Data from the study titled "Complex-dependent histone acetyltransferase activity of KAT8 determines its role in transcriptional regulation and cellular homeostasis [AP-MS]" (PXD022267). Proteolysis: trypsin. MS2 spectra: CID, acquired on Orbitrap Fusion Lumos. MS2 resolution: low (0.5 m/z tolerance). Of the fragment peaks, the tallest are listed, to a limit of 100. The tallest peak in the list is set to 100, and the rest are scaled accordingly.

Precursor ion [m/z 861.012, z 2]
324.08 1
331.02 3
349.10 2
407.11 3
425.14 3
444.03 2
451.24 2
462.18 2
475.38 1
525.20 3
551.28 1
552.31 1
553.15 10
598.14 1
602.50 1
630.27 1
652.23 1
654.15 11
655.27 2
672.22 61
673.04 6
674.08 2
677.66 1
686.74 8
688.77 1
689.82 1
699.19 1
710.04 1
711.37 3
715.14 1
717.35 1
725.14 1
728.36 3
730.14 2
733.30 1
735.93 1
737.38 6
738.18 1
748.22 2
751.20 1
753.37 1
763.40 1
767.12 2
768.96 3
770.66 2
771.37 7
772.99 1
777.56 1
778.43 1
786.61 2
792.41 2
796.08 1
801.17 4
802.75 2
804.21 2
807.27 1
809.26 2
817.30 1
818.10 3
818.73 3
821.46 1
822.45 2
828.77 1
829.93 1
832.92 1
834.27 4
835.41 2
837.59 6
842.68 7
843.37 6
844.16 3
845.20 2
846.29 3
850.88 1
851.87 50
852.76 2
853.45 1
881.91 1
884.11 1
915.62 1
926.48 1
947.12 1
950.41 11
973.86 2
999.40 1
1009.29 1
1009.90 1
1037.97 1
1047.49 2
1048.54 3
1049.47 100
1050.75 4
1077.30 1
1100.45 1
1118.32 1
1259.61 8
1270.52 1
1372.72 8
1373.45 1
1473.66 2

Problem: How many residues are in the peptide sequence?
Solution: The peptide has 13 residues.

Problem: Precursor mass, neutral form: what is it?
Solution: Using (m/z − 1.00728) × 2, the mass is 1720.009 Da.

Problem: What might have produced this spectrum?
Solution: [+304.2071]-GALQYLVPILTQT
Confidence in the match: firm, 99%
Competing matches: n/a

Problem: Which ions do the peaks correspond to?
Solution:
| m/z | ion |
|---|---|
| 331.02 | y3-H2O |
| 462.18 | y4 |
| 654.15 | y6-H2O |
| 672.22 | y6 |
| 673.04 | y6 13C |
| 771.37 | y7 |
| 851.87 | prec-H2O^2+ |
| 950.41 | b6 |
| 1049.47 | b7 |
| 1259.61 | b9 |
| 1372.72 | b10 |
| 1473.66 | b11 |

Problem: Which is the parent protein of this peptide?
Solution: Importin subunit beta-1 (KPNB1, Q14974), residues 317 to 329.